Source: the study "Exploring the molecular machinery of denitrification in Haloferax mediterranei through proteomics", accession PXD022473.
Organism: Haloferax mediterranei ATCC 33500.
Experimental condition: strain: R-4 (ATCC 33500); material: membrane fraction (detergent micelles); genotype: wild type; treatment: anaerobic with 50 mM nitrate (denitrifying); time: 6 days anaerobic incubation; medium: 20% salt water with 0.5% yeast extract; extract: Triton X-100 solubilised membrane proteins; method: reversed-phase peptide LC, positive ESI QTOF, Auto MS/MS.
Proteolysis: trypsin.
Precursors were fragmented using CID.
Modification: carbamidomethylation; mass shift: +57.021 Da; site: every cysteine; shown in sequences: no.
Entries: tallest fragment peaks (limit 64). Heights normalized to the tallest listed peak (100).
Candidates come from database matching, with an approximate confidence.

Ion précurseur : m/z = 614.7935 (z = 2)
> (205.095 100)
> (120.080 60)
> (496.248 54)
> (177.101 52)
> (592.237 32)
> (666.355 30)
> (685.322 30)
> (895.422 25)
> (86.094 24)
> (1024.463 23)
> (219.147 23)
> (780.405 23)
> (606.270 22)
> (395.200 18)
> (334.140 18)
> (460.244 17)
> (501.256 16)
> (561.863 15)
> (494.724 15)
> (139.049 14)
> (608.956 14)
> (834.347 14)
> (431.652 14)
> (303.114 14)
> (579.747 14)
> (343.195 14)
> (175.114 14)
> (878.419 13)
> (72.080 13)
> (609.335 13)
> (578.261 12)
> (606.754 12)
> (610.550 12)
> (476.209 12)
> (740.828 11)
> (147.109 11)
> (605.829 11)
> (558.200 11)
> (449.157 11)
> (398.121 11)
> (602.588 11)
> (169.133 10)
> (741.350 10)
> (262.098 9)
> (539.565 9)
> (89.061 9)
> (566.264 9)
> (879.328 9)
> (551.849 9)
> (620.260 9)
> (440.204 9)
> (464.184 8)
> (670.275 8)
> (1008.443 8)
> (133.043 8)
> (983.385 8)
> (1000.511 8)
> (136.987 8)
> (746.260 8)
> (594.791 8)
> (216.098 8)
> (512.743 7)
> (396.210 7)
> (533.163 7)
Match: GFEDNGITGYR
Certainty: 90%
Modified residues: none
Calculated monoisotopic mass: 1227.5520 Da
Matched intensity: 46%
Bond coverage: 7 of 10
Observed mass: 1227.572 Da
Explained peaks:
ion	m/z
y3	395.200
y4	496.248
y5	609.335
y6	666.355
y7	780.405
y8	895.422
y9	1024.463
y9²⁺	512.743
b2	205.095
b3	334.140
b4	449.157
b8	834.347
a2	177.101
p-NH3²⁺	606.270
imm. L/I	86.094
imm. F	120.080